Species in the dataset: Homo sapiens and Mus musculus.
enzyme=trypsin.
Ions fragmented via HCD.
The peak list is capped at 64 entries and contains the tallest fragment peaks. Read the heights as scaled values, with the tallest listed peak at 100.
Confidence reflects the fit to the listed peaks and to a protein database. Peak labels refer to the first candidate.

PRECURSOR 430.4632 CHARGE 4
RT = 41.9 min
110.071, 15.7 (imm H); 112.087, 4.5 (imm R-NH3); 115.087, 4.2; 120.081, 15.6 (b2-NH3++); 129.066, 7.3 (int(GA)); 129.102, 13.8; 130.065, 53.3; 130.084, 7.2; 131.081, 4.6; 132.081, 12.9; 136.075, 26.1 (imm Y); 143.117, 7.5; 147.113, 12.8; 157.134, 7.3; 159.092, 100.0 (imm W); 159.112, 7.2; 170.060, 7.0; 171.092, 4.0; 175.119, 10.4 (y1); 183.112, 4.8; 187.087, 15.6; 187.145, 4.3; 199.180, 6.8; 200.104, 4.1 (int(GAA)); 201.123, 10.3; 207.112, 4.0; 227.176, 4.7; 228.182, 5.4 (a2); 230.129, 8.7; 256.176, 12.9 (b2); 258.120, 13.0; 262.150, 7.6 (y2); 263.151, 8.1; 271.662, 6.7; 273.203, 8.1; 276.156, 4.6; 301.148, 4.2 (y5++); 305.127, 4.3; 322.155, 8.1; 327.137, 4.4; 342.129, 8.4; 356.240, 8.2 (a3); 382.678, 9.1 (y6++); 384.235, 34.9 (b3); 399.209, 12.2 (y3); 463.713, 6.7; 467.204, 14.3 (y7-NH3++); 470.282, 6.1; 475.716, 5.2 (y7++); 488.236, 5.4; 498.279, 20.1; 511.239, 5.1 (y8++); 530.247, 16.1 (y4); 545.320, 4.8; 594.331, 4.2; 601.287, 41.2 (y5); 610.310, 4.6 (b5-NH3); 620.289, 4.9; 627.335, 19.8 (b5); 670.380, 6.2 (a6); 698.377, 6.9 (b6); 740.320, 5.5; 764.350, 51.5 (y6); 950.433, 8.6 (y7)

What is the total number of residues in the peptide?
Peptide length = 14 residues.

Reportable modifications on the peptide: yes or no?
Negative.

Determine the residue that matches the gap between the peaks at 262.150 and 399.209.
A difference of 137.059 is observed; it matches histidine (H), residue mass 137.059.

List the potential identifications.
RVQWGAAWYAMHSR
Confidence: 99%

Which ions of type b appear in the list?
b2, b3, b5 and b6.

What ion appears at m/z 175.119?
The identity of the m/z 175.119 peak is y1: the last residue (R), charge 1+.

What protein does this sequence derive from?
Solute carrier family 7 member 14 (SLC7A14, Q8TBB6, Homo sapiens), residues 12 to 25 (shared; other genes: 1).

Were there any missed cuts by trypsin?
Cleavage was missed after R1, for a total of 1.